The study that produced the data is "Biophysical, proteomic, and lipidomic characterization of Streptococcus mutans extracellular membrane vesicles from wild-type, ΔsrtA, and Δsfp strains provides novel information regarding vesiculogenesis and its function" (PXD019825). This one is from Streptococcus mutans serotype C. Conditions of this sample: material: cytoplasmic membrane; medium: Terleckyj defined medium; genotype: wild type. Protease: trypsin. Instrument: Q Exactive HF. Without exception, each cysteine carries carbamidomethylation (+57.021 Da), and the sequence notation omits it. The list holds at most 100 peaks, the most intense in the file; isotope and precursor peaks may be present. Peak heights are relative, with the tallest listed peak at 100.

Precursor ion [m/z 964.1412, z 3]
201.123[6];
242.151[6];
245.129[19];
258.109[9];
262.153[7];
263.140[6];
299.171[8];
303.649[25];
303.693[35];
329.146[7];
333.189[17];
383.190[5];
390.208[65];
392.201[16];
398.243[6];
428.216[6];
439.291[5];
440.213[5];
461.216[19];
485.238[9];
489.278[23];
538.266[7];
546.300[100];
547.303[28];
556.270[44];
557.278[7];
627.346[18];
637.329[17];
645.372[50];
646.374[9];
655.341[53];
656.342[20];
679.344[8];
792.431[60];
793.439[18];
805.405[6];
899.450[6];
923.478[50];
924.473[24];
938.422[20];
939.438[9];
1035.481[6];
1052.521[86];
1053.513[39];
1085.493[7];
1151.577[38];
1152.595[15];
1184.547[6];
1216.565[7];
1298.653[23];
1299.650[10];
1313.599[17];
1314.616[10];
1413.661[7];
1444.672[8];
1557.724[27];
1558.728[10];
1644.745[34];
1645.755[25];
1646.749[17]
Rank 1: AVAGEAGVPFFSISGSDFVEMFVGVGASR
How sure: 0.99
PTMs: none | Chemical formula: C131H196N32O40S | Calculated mass: 2889.4007 Da | Precursor mass error: +0.4 ppm | Cleavages seen: 20 of 28 | Species: Streptococcus mutans
Annotated peaks: y2 at 262.153 | y3 at 333.189 | y4 at 390.208 | y5 at 489.278 | y6 at 546.300 | y7 at 645.372 | y8 at 792.431 | y9 at 923.478 | y10 at 1052.521 | y11 at 1151.577 | y12 at 1298.653 | y13 at 1413.661 | y15 at 1557.724 | y16 at 1644.745 | b3 at 242.151 | b4 at 299.171 | b5 at 428.216 | b7 at 556.270 | b8 at 655.341 | b10 at 899.450 | y2-NH3 at 245.129 | y7-H2O at 627.346 | y10-NH3 at 1035.481 | b7-H2O at 538.266 | b8-H2O at 637.329 | SI internal at 201.123 | AGE internal at 258.109 | AGEA internal at 329.146 | PFFSIS internal at 679.344 | y6 iso1 at 547.303 | b7 iso1 at 557.278 | y7 iso1 at 646.374 | b8 iso1 at 656.342 | y8 iso1 at 793.439 | y9 iso1 at 924.473 | y12 iso1 at 1299.650 | y15 iso1 at 1558.728 | y16 iso1 at 1645.755 | y16 iso2 at 1646.749